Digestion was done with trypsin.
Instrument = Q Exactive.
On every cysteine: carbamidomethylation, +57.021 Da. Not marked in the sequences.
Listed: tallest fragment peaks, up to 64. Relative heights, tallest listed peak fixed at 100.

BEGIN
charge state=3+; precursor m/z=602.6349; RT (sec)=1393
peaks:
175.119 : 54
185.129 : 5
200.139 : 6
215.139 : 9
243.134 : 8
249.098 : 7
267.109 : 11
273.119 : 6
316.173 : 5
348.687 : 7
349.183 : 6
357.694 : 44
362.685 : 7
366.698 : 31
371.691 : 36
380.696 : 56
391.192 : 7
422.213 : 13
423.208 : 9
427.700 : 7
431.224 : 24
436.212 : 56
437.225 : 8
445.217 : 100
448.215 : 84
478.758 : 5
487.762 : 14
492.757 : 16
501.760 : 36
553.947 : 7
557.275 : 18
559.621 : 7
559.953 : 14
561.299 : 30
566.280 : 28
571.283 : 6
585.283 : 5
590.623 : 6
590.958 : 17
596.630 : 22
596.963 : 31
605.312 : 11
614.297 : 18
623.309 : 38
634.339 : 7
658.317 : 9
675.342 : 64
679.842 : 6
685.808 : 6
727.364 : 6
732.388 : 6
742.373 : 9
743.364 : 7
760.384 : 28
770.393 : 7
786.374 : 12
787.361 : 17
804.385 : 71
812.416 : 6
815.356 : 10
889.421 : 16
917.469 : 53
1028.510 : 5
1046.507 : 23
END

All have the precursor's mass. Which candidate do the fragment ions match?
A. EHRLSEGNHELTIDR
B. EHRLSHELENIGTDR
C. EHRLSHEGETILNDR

Select B (EHRLSHELENIGTDR).

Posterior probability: 0.99
Peak identities:
175.119  y1
391.192  y3
448.215  y4
561.299  y5
675.342  y6
804.385  y7
917.469  y8
1046.507  y9
770.393  y13++
559.621  y14+++
267.109  b2
423.208  b3
760.384  b6
380.696  b6++
889.421  b7
445.217  b7++
501.760  b8++
566.280  b9++
623.309  b10++
679.842  b11++
273.119  y2-NH3
658.317  y6-NH3
786.374  y7-H2O
787.361  y7-NH3
1028.510  y9-H2O
249.098  b2-H2O
605.312  b5-H2O
742.373  b6-H2O
743.364  b6-NH3
371.691  b6-H2O++
436.212  b7-H2O++
492.757  b8-H2O++
557.275  b9-H2O++
614.297  b10-H2O++
732.388  a6
596.630  precursor-H2O+++
596.963  precursor-NH3+++
215.139  int. EL-CO
243.134  int. EL